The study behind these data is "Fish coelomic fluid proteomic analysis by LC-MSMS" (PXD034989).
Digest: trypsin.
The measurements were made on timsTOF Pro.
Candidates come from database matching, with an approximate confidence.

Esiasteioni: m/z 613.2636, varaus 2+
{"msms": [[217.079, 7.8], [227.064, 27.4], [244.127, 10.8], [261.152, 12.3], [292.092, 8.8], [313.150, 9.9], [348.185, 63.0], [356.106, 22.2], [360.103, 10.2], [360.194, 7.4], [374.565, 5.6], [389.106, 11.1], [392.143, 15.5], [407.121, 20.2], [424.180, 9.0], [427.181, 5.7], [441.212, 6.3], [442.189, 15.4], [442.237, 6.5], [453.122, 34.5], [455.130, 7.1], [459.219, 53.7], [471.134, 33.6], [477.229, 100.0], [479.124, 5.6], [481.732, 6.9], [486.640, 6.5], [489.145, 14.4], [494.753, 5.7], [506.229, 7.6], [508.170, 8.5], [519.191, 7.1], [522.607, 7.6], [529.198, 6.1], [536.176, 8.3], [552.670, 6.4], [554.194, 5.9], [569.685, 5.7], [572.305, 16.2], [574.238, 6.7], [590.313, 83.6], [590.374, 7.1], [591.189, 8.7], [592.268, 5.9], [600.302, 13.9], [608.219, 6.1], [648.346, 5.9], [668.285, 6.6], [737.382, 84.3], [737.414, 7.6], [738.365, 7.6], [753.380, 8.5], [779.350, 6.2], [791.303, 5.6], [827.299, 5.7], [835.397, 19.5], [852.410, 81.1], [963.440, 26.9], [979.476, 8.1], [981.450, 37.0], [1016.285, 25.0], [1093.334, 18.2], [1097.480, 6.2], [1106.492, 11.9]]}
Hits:
1. EDEDFIESNK, 99%
Elemental formula: C51H76N12O23
Precursor neutral mass: 1224.513 Da
Residues the ladder does not order: E1-D2, N9-K10
Identified fragments:
mz,ion
261.152,y2
348.185,y3
477.229,y4
590.313,y5
737.382,y6
852.410,y7
981.450,y8
489.145,b4
244.127,y2-NH3
459.219,y4-H2O
572.305,y5-H2O
963.440,y8-H2O
227.064,b2-H2O
356.106,b3-H2O
471.134,b4-H2O
217.079,a2
360.103,DED internal
392.143,EDF internal